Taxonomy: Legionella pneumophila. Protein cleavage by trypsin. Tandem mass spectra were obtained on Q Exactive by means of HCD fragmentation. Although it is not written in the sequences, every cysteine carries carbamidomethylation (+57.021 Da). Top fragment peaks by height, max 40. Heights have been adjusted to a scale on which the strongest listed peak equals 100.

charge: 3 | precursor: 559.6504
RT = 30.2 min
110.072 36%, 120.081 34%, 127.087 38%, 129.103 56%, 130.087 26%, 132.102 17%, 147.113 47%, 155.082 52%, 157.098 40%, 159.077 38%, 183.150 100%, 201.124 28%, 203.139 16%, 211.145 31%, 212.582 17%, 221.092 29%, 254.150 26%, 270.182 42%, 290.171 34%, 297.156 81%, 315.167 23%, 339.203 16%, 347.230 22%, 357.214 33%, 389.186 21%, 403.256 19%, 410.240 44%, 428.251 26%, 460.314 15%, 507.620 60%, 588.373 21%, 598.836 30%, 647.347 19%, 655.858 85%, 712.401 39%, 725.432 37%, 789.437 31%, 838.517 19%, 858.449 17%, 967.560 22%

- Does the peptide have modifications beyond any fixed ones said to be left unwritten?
  No.

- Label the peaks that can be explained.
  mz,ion
147.113,y1 +K
347.230,y3 +SI
460.314,y4 +L
588.373,y5 +Q
725.432,y6 +H
838.517,y7 +L
967.560,y8 +E
598.836,y10++ +TQ
655.858,y11++ +N
712.401,y12++ +I
507.620,y13+++ +P
789.437,y14++ +G
157.098,b2 +VG
254.150,b3 +P
130.087,y1-NH3
647.347,y11-NH3++
129.103,a2
127.087,int(GP-CO)
155.082,int(GP)
183.150,int(PI-CO)
201.124,int(LS)
211.145,int(PI)
110.072,imm H

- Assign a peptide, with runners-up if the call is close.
  VGPINTQELHQLSIK [very strong]